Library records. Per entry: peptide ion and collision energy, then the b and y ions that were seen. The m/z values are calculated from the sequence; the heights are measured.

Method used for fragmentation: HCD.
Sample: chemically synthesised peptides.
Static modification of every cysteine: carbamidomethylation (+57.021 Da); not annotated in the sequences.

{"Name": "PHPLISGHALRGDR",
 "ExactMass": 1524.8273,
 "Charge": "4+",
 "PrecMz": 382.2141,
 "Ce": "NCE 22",
 "mz": [175.119, 235.119, 275.488, 294.495, 323.506, 332.172, 344.198, 347.167, 351.700, 398.895, 412.728, 420.230, 431.246, 441.239, 445.256, 476.932, 484.755, 512.290, 541.297, 558.340, 597.839, 646.365, 702.393],
 "height": [12, 50, 5, 1, 7, 1, 6, 2, 1, 3, 6, 2, 100, 17, 17, 11, 69, 1, 62, 3, 24, 3, 1],
 "ann": ["y1", "b2", "y7 3+", "y8 3+", "y9 3+", "b3", "y6 2+", "y3", "b7 2+", "y11 3+", "y7 2+", "b8 2+", "y12 3+", "y8 2+", "b4", "y13 3+", "y9 2+", "b10 2+", "y10 2+", "b5", "y11 2+", "y12 2+", "b7"]}

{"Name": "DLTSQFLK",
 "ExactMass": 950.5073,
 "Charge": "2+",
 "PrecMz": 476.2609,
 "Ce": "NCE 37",
 "mz": [147.113, 229.118, 260.197, 330.166, 362.205, 407.265, 535.324, 622.356, 723.404],
 "height": [64, 51, 55, 7, 4, 66, 15, 61, 100],
 "ann": ["y1", "b2", "y2", "b3", "y6 2+", "y3", "y4", "y5", "y6"]}

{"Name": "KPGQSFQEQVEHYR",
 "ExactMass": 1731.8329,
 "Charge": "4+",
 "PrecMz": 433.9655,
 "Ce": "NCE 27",
 "mz": [175.119, 206.121, 226.155, 238.124, 249.637, 283.176, 302.646, 323.171, 338.182, 352.180, 363.509, 387.201, 411.235, 412.532, 416.209, 475.241, 480.730, 498.267, 544.760, 565.285, 604.284, 618.294, 645.336, 661.810, 703.352, 773.394, 831.411, 960.453, 1088.512],
 "height": [15, 3, 17, 5, 6, 4, 6, 4, 32, 15, 3, 2, 21, 5, 17, 51, 62, 100, 64, 1, 66, 14, 32, 6, 40, 4, 22, 8, 1],
 "ann": ["y1", "b4 2+", "b2", "y3 2+", "b5 2+", "b3", "y4 2+", "b6 2+", "y2", "y5 2+", "y8 3+", "b7 2+", "b4", "y9 3+", "y6 2+", "y3", "y7 2+", "b5", "y8 2+", "b10 2+", "y4", "y9 2+", "b6", "y10 2+", "y5", "b7", "y6", "y7", "y8"]}

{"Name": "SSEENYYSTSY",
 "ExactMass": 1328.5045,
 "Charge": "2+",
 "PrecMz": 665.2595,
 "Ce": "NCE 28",
 "mz": [175.071, 182.081, 269.113, 304.114, 370.161, 433.157, 457.193, 547.199, 620.256, 710.263, 783.320, 873.326, 960.358],
 "height": [12, 88, 100, 6, 15, 7, 12, 12, 12, 36, 5, 11, 3],
 "ann": ["b2", "y1", "y2", "b3", "y3", "b4", "y4", "b5", "y5", "b6", "y6", "b7", "b8"]}

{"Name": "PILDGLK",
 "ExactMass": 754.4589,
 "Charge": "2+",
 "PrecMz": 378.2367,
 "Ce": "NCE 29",
 "mz": [147.113, 211.144, 260.197, 317.218, 324.228, 432.245, 439.255, 496.277, 545.329, 609.361, 658.413],
 "height": [26, 29, 5, 33, 5, 15, 9, 6, 100, 2, 65],
 "ann": ["y1", "b2", "y2", "y3", "b3", "y4", "b4", "b5", "y5", "b6", "y6"]}

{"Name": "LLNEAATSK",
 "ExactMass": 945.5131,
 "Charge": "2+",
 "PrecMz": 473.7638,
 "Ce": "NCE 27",
 "mz": [147.113, 227.175, 234.145, 335.193, 341.218, 360.680, 406.230, 417.222, 470.261, 477.267, 541.298, 606.309, 612.335, 720.352, 833.436],
 "height": [1, 26, 2, 5, 3, 2, 5, 4, 1, 11, 1, 11, 1, 100, 18],
 "ann": ["y1", "b2", "y2", "y3", "b3", "y7 2+", "y4", "y8 2+", "b4", "y5", "b5", "y6", "b6", "y7", "y8"]}

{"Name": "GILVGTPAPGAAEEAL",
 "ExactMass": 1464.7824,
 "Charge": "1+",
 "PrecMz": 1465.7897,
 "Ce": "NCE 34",
 "mz": [132.102, 171.113, 203.139, 284.197, 332.182, 383.265, 440.287, 461.224, 532.261, 541.334, 603.298, 638.387, 660.320, 709.424, 757.373, 828.410, 925.463, 1005.573, 1026.510, 1083.532],
 "height": [1, 6, 1, 23, 1, 3, 1, 1, 1, 4, 1, 1, 1, 2, 100, 4, 22, 1, 1, 1],
 "ann": ["y1", "b2", "y2", "b3", "y3", "b4", "b5", "y4", "y5", "b6", "y6", "b7", "y7", "b8", "y8", "y9", "y10", "b12", "y11", "y12"]}

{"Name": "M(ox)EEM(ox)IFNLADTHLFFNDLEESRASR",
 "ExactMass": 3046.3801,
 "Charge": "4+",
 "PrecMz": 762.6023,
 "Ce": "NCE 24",
 "mz": [175.119, 277.085, 288.664, 353.186, 406.128, 474.249, 531.762, 553.163, 574.285, 588.784, 607.967, 646.310, 662.318, 666.247, 669.989, 707.684, 732.810, 735.852, 745.698, 789.352, 792.394, 794.721, 813.316, 832.415, 860.924, 881.427, 911.448, 924.441, 927.359, 967.456, 968.961, 1004.480, 1118.043, 1191.577],
 "height": [2, 47, 3, 3, 25, 17, 2, 15, 10, 2, 25, 13, 11, 16, 18, 15, 6, 39, 33, 8, 24, 100, 4, 33, 10, 35, 5, 41, 4, 5, 9, 17, 5, 7],
 "ann": ["y1", "b2", "y5 2+", "y6 2+", "b3", "y8 2+", "y9 2+", "b4", "y14 3+", "y10 2+", "y15 3+", "y16 3+", "y11 2+", "b5", "y17 3+", "y18 3+", "b12 2+", "y12 2+", "y19 3+", "b13 2+", "y13 2+", "y20 3+", "b6", "y21 3+", "y14 2+", "y22 3+", "y15 2+", "y23 3+", "b7", "y24 3+", "y16 2+", "y17 2+", "y19 2+", "y20 2+"]}

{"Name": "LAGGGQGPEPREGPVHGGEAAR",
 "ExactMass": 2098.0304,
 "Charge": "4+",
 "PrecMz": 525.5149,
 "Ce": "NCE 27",
 "mz": [185.128, 242.150, 299.171, 317.193, 349.172, 444.897, 447.233, 475.744, 484.251, 487.911, 503.257, 520.262, 539.269, 540.265, 560.279, 581.956, 600.963, 618.316, 619.970, 638.977, 662.656, 666.842, 697.338, 779.890, 808.400],
 "height": [16, 1, 1, 1, 5, 3, 1, 2, 1, 1, 1, 3, 7, 1, 5, 2, 5, 1, 9, 100, 38, 4, 1, 4, 7],
 "ann": ["b2", "b3", "b4", "y3", "y7 2+", "y13 3+", "y9 2+", "y10 2+", "b6", "y14 3+", "y5", "y15 3+", "y16 3+", "y11 2+", "y6", "y17 3+", "y18 3+", "y12 2+", "y19 3+", "y20 3+", "y21 3+", "y13 2+", "y7", "y15 2+", "y16 2+"]}

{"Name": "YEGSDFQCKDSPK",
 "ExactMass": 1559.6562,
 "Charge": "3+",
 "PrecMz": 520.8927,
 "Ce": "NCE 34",
 "mz": [147.113, 244.166, 293.113, 331.198, 350.135, 367.679, 431.708, 446.225, 505.242, 552.194, 562.756, 574.320, 606.272, 634.782, 699.304, 734.350, 862.409, 1009.477, 1124.504],
 "height": [20, 71, 38, 64, 7, 2, 6, 29, 55, 2, 28, 26, 22, 100, 28, 88, 41, 24, 12],
 "ann": ["y1", "y2", "b2", "y3", "b3", "y6 2+", "y7 2+", "y4", "y8 2+", "b5", "y9 2+", "y5", "y10 2+", "y11 2+", "y12 2+", "y6", "y7", "y8", "y9"]}